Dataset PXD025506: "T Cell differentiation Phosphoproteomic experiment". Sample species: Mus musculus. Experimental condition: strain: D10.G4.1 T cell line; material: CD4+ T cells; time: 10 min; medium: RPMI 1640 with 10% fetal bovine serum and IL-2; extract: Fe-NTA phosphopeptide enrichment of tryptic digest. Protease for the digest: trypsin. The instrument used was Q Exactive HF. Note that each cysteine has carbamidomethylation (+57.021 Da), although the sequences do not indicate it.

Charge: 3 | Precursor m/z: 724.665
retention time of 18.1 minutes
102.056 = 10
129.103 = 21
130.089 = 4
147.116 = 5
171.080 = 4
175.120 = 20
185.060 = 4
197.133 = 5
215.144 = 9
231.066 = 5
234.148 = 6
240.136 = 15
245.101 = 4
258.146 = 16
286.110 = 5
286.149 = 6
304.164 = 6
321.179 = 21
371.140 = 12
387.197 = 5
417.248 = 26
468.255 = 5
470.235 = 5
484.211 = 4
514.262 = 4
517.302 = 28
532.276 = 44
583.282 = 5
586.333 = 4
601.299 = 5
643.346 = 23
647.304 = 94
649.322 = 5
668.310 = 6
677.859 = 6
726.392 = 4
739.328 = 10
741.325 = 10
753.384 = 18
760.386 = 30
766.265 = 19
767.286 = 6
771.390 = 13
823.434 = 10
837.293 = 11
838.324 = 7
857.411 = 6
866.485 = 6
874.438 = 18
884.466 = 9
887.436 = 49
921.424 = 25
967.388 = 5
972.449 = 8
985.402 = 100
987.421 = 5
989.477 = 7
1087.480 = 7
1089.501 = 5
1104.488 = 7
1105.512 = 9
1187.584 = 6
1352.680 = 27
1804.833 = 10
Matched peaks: 102.056 a1, 129.103 y1-H2O, 130.089 y1-NH3, 234.148 y2, 240.136 b2-H2O, 258.146 b2, 321.179 y3, 517.302 y5, 583.282 b5-H2O, 643.346 y7-H3PO4, 741.325 y7, 753.384 b7-H2O, 771.390 b7, 884.466 b8, 887.436 y9-H3PO4, 967.388 y9-H2O, 985.402 y9, 1089.501 y11-H3PO4, 1187.584 b11
Top candidate: EKEVDGLLTSDPM(+15.99)GS(+79.97)PVSSK
Reliability: highly likely, 90%
Could also be: none close
Elemental formula: C87H147N22O38PS
Intensity explained: 41%
Cleavages seen: 8 of 19
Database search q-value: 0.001
Source protein: Ataxin-2-like protein (Atxn2l, Q7TQH0)
Protein positions: 583-602
Protein's organism: Mus musculus
Observed mass: 2170.973 Da
Order not shown by the fragments: E1-K2, E3-L7, T9-D11, P12-M13, G14-S15, P16-V17, S19-K20